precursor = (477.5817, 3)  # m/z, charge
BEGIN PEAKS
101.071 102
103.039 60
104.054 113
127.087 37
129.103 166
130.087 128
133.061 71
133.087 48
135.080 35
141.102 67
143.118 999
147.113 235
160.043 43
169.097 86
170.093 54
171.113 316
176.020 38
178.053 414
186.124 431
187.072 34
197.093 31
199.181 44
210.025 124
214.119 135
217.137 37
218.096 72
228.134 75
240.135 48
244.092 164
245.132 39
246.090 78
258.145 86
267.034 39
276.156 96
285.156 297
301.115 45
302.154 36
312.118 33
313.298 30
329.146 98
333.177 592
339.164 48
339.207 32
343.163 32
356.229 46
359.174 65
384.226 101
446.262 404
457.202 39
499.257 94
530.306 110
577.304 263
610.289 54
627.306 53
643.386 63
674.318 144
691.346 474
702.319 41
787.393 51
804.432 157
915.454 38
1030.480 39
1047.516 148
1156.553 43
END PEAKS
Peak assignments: y1 (147.113), y2 (276.156), y3 (333.177), y4 (446.262), y5 (577.304), y6 (691.346), y7 (804.432), y9 (1047.516), b2 (171.113), b3 (285.156), b4 (384.226), b5 (499.257), b6 (627.306), y1-H2O (129.103), y1-NH3 (130.087), y2-H2O (258.145), y6-NH3 (674.318), y8-NH3 (915.454), y9-NH3 (1030.480), b6-NH3 (610.289), a2 (143.118), a4 (356.229), internal-NV-CO (186.124), internal-GE (187.072), internal-NV (214.119), internal-ML-CO (217.137), internal-NM-CO (218.096), internal-LN (228.134), internal-DQ (244.092), internal-ML (245.132), internal-NM (246.090), internal-MLG (302.154), internal-NVD (329.146), internal-VDQ (343.163), internal-LNM (359.174), internal-NVDQ (457.202), immonium Q (101.071), immonium M (104.054)
Putative peptide: GLNVDQLNMLGEK
Est. probability: 0.99
Mods: none; Formula: C60H103N17O21S; Monoisotopic mass: 1429.7235 Da; Intensity explained: 79%; Cleavages seen: 11 of 12; Taxon: Homo sapiens; Measured neutral mass: 1429.723 Da; Order not shown by the fragments: G1-L2

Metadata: Proteins were digested with trypsin. Instrument = Q Exactive; fragmentation = HCD.